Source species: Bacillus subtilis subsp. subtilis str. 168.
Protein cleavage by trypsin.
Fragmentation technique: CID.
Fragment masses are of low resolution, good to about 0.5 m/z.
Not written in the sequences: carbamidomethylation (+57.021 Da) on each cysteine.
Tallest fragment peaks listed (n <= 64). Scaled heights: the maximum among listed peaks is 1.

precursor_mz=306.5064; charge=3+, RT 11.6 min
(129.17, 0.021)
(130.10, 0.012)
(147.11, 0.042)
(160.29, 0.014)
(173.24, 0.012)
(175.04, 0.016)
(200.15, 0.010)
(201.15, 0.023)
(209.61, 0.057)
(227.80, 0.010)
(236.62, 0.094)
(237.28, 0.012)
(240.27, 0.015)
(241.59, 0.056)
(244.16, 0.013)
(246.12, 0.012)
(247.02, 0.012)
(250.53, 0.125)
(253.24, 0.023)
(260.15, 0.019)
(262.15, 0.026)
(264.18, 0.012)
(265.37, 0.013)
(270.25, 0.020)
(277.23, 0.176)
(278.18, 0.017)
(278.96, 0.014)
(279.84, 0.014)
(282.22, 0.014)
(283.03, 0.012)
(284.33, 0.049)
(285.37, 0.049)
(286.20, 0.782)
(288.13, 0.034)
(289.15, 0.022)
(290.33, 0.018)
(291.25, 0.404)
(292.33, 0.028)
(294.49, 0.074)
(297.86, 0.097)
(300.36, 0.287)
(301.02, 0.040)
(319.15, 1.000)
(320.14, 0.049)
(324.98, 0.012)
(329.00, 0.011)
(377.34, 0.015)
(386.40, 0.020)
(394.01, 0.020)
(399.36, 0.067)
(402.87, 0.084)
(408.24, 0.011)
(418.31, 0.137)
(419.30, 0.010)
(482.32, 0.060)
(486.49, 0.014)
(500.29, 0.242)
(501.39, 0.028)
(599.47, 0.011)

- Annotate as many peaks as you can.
  319.15 -> y3 | 291.25 -> b5-18^2 | 300.36 -> b5^2 | 500.29 -> b4 | 418.31 -> y4 | 250.53 -> b4^2 | 402.87 -> y7^2 | 399.36 -> b3 | 482.32 -> b4-18 | 209.61 -> y4^2 | 147.11 -> y1 | 501.39 -> b4 M+1 | 262.15 -> y2 | 253.24 -> b2-17 | 129.17 -> y1-18 | 386.40 -> b7^2 | 270.25 -> b2 | 419.30 -> y4 M+1

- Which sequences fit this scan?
  IRETVGDK (prob. 99%)